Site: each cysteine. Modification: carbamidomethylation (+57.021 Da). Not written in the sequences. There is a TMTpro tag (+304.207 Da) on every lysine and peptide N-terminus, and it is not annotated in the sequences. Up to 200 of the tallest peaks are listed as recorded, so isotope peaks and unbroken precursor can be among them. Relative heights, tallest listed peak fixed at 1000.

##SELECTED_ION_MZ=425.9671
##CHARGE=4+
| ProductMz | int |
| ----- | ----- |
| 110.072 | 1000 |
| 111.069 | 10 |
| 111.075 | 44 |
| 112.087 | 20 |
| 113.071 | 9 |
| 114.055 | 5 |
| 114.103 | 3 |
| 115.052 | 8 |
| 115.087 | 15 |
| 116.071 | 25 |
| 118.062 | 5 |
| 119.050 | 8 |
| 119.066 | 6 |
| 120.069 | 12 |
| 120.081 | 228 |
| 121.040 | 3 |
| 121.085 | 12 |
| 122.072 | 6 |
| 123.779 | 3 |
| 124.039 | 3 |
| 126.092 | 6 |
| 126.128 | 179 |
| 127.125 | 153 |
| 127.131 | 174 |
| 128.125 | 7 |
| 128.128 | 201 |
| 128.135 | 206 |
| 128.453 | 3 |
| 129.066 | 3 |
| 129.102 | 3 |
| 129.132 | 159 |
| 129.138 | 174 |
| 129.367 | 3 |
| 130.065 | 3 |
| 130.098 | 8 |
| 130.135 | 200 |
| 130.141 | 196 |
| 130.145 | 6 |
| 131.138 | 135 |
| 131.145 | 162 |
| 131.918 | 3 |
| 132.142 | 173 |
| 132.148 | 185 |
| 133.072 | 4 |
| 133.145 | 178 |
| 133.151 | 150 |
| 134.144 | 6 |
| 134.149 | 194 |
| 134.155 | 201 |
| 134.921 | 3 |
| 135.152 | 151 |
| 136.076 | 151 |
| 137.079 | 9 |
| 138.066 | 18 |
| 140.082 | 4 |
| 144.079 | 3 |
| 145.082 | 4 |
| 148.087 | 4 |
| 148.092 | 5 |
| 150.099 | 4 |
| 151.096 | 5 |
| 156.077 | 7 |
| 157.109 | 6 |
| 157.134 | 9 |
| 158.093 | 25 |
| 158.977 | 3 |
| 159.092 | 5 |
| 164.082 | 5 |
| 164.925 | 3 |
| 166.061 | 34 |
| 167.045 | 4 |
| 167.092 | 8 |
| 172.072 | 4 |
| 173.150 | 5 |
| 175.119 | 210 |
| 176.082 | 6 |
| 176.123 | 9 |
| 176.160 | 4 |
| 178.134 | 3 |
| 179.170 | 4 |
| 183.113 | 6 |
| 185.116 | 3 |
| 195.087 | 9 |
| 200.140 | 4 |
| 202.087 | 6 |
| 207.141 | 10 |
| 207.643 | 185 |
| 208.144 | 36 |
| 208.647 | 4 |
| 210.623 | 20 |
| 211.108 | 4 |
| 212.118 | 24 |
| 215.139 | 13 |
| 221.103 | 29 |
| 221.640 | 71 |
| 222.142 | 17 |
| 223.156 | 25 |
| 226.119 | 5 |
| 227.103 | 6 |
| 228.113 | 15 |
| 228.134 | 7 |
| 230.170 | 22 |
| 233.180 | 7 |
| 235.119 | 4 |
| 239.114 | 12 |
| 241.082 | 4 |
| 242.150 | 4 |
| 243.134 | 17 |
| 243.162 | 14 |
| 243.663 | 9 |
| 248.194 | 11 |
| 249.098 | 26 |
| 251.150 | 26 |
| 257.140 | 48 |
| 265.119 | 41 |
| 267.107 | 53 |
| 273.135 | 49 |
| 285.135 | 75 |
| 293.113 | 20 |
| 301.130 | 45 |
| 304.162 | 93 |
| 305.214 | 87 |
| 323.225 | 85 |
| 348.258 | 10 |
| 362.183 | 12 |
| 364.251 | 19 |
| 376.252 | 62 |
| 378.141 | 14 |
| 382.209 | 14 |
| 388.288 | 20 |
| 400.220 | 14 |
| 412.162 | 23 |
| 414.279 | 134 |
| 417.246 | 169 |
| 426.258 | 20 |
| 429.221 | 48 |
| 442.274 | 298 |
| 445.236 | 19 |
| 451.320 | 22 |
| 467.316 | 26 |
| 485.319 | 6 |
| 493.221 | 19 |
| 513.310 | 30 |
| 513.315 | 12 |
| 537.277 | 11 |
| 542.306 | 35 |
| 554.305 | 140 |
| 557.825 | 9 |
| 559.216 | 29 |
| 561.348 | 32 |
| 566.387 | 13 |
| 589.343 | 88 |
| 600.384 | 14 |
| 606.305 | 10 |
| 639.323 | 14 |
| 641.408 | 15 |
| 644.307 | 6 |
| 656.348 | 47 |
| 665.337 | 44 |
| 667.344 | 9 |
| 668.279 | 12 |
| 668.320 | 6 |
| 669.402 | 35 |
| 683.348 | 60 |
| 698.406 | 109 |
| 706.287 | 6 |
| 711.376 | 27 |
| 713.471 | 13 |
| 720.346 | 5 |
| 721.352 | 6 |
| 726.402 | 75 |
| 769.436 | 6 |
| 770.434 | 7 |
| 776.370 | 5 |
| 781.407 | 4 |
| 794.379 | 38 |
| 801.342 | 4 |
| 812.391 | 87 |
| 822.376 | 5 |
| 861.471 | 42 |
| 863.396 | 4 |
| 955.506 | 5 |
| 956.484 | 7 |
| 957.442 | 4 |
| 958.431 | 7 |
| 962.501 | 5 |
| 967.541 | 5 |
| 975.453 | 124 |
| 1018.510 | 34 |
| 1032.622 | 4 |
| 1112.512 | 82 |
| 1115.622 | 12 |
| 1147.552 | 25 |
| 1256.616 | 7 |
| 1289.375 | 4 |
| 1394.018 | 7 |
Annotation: 175.119 y1 +R; 304.162 y2 +E; 417.246 y3 +L; 554.305 y4 +H; 683.348 y5 +E; 812.391 y6 +E; 975.453 y7 +Y; 1112.512 y8 +H; 442.274 b1 +H; 221.640 b1^2; 589.343 b2 +F; 726.402 b3 +H; 445.236 b4^2 +Y; 1018.510 b5 +E; 1147.552 b6 +E; 157.109 y1-18; 158.093 y1-17; 400.220 y3-17; 537.277 y4-17; 665.337 y5-18; 794.379 y6-18; 957.442 y7-18; 958.431 y7-17; 414.279 a1; 561.348 a2; 698.406 a3; 215.139 LE-28 internal; 223.156 HL-28 internal; 239.114 EH-28 internal; 243.134 LE internal; 249.098 EH-18 internal; 251.150 HL internal; 257.140 FH-28 internal; 265.119 YE-28 internal; 267.107 EH internal; 273.135 HY-28 internal; 285.135 FH internal; 293.113 YE internal; 301.130 HY internal; 559.216 HYEE internal; 110.072 Imm-H; 112.087 Imm-R-17; 120.081 Imm-F; 136.076 Imm-Y; 305.214 tag ion; 126.128 reporter; 127.125 reporter; 127.131 reporter; 128.125 reporter; 128.128 reporter; 128.135 reporter; 129.132 reporter; 129.138 reporter; 130.135 reporter; 130.141 reporter; 130.145 reporter; 131.138 reporter; 131.145 reporter; 132.142 reporter; 132.148 reporter; 133.145 reporter; 133.151 reporter; 134.144 reporter; 134.149 reporter; 134.155 reporter; 135.152 reporter; 111.075 Imm-H 13C; 121.085 Imm-F 13C; 137.079 Imm-Y 13C; 176.123 y1 13C; 222.142 b1^2 13C
Interpretation: HFHYEEHLER (confidence 99%)
Monoisotopic mass: 1699.8391 Da | Precursor mass error: +0.1 ppm | Share of listed intensity explained: 82% | Species: Homo sapiens | Neutral mass: 1699.839 Da

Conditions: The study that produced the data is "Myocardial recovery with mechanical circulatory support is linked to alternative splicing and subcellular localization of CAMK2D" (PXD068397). Sample: Homo sapiens. The study seeks molecular signatures of myocardial recovery (reverse remodeling) after left ventricular assist device support in heart failure. Paired pre- and post-LVAD myocardial samples from responders and non-responders, plus non-failing control hearts, were profiled by RNA-seq and TMT proteomics and phosphoproteomics, with follow-up in rodent cardiomyocytes and engineered heart tissues. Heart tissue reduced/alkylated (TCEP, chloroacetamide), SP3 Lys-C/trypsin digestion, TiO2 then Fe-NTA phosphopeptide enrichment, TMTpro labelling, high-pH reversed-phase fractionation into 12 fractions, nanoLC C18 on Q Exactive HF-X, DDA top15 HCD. Enzymatic digestion was performed using trypsin. Which instrument? Q Exactive HF-X. Peaks come from MaxQuant's processed lists, in which most multiply charged fragments are given as 1+.